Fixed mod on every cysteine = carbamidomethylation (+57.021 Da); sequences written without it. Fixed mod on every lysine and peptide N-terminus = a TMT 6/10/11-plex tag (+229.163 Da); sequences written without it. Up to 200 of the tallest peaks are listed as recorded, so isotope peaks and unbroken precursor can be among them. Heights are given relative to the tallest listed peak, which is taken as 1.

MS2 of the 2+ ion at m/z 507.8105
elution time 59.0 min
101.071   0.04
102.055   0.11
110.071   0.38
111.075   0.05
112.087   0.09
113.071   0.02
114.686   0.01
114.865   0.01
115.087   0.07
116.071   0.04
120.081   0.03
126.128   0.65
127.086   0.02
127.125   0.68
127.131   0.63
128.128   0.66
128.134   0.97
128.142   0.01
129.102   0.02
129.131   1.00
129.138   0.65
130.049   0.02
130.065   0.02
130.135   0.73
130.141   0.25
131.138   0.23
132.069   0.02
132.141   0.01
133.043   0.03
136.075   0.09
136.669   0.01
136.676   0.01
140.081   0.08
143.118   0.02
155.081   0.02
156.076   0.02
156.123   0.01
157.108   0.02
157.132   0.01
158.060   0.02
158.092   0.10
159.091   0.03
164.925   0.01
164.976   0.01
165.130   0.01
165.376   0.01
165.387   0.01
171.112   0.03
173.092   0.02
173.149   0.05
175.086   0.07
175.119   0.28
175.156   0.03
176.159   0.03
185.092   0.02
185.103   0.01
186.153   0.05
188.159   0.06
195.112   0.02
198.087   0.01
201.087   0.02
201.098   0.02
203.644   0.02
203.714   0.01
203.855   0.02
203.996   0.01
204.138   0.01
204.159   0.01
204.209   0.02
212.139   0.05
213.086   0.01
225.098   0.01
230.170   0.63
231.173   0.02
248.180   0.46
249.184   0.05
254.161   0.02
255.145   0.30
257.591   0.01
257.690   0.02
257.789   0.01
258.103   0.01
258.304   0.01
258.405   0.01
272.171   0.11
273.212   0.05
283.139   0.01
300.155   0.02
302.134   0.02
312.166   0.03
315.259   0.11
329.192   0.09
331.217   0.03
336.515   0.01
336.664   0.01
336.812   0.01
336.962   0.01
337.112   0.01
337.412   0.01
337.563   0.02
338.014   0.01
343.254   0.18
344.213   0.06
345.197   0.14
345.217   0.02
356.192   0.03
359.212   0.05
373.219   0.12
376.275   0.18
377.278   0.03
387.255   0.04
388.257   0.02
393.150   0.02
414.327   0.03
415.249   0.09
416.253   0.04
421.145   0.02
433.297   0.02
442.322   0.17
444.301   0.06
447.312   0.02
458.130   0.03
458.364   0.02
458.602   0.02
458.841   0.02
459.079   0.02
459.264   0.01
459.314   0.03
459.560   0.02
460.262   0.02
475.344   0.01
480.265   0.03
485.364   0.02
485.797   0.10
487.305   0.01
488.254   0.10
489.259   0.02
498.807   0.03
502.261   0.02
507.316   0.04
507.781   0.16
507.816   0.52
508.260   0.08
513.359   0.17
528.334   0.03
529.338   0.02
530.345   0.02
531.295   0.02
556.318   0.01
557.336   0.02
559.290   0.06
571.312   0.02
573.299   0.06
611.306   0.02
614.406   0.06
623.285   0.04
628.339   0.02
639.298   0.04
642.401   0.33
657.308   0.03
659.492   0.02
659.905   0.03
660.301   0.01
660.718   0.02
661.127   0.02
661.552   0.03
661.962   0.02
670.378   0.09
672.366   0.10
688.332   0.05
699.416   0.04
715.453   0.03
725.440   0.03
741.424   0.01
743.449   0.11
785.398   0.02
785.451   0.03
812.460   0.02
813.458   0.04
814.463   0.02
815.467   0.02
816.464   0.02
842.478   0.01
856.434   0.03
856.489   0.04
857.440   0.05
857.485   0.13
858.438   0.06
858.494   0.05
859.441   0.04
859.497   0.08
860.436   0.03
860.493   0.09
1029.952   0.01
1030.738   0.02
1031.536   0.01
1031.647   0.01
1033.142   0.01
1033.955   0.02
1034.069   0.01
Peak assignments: y1 +R = 175.119 | y2 +P = 272.171 | y3 +T = 373.219 | y4 +E = 502.261 | y6 +LG = 672.366 | b1 +L = 343.254 | b3 +LG = 513.359 | b4 +E = 642.401 | b5 +T = 743.449 | y1-H2O = 157.108 | y1-NH3 = 158.092 | y2-H2O = 254.161 | y2-NH3 = 255.145 | y3-NH3 = 356.192 | b5-H2O = 725.440 | a1 = 315.259 | a3 = 485.364 | a4 = 614.406 | a5 = 715.453 | prec-H2O^2 = 498.807 | int(LGE) = 300.155 | imm(E) = 102.055 | imm(R-NH3) = 112.087 | cleaved tag = 230.170 | tag reporter = 126.128 | tag reporter = 127.125 | tag reporter = 127.131 | tag reporter = 128.128 | tag reporter = 128.134 | tag reporter = 128.142 | tag reporter = 129.131 | tag reporter = 129.138 | tag reporter = 130.135 | tag reporter = 130.141 | tag reporter = 131.138 | tag reporter M+1 = 132.141 | cleaved tag M+1 = 231.173
Call: LLGETPR - about even, 50% / IIGETPR - about even, 50%
Mass alone cannot separate the I and L versions.
Precursor neutral mass: 1013.606 Da

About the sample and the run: Organism of origin: Mus musculus. Sample conditions: material: primary lung fibroblasts; tmt channels: control, hypoosmotic, hyperosmotic, low temperature, high temperature (duplicates) mixed in one run. The digest was prepared with trypsin. Measured on Q Exactive (HCD).